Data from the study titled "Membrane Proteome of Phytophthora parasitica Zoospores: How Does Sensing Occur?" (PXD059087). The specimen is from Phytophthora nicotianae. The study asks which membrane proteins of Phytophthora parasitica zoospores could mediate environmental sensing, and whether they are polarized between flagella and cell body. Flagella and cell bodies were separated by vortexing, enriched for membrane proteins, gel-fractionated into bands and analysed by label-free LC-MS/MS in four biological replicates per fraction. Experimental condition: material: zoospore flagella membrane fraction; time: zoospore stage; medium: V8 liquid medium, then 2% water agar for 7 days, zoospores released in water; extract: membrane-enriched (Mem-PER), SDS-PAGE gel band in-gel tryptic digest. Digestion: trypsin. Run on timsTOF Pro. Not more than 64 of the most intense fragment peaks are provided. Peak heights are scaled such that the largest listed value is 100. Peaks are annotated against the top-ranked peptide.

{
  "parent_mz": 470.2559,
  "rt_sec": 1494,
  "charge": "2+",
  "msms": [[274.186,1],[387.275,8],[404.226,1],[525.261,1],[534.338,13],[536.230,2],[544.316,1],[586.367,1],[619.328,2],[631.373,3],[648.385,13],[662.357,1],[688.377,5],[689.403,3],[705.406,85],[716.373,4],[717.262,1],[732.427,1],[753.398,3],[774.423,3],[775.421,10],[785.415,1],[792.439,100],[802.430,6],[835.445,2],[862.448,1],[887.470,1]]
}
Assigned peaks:
* 274.186 = y2
* 387.275 = y3
* 534.338 = y4
* 648.385 = y5
* 705.406 = y6
* 792.439 = y7
* 688.377 = y6-NH3
* 774.423 = y7-H2O
* 775.421 = y7-NH3
Ranking:
#1 FSGNFLVR, firm, 99%
PTMs: none; Bonds covered: 6 of 7; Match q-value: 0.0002; Neutral mass: 938.497 Da; Residues the ladder does not order: V7-R8